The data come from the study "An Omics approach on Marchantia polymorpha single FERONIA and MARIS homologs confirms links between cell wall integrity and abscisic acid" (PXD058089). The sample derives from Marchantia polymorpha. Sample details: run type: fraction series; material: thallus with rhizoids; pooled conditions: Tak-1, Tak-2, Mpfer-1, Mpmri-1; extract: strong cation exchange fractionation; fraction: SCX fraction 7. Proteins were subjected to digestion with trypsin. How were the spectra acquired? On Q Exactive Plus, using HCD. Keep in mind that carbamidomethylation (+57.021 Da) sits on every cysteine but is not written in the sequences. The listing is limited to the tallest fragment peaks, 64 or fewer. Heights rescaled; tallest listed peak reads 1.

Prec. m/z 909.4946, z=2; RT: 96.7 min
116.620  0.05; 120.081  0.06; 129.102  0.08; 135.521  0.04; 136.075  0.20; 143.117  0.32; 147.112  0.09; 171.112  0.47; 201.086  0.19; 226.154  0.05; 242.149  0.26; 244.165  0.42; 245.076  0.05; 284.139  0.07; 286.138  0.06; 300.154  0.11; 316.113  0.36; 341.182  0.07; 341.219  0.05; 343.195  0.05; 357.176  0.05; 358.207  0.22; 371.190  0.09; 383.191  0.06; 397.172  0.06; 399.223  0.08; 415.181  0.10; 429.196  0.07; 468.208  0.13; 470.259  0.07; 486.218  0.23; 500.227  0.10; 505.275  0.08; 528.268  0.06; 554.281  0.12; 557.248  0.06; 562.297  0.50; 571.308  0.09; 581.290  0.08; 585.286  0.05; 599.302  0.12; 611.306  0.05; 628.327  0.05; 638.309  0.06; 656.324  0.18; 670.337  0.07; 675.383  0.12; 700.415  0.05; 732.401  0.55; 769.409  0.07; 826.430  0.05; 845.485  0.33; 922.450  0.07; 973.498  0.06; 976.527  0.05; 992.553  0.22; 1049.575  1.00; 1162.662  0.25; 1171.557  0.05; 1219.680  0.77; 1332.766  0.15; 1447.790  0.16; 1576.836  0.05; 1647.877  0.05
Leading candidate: AVAEDLGLGFLGIGFNPK
Conf.: almost certain
Not ruled out: none
Molecular formula: C85H132N20O24 | Calculated monoisotopic mass: 1816.9723 Da | Intensity explained: 87% | Cleavages seen: 16 of 17 | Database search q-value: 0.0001 | Measured neutral mass: 1816.975 Da | Stretches of unproven order: A1-V2
Ion assignments:
  147.11 y1 +K
  244.17 y2 +P
  358.21 y3 +N
  505.28 y4 +F
  562.30 y5 +G
  675.38 y6 +I
  732.40 y7 +G
  845.49 y8 +L
  992.55 y9 +F
  1049.58 y10 +G
  1162.66 y11 +L
  1219.68 y12 +G
  1332.77 y13 +L
  1447.79 y14 +D
  1576.84 y15 +E
  1647.88 y16 +A
  171.11 b2 +AV
  242.15 b3 +A
  371.19 b4 +E
  486.22 b5 +D
  599.30 b6 +L
  656.32 b7 +G
  769.41 b8 +L
  826.43 b9 +G
  973.50 b10 +F
  129.10 y1-H2O
  226.15 y2-H2O
  341.18 y3-NH3
  468.21 b5-H2O
  581.29 b6-H2O
  638.31 b7-H2O
  143.12 a2
  343.20 a4
  571.31 a6
  628.33 a7
  201.09 int. AE
  245.08 int. ED
  286.14 int. DLG
  300.15 int. VAE
  316.11 int. AED
  341.22 int. LGLG
  399.22 int. DLGL
  415.18 int. VAED
  429.20 int. AEDL
  120.08 imm F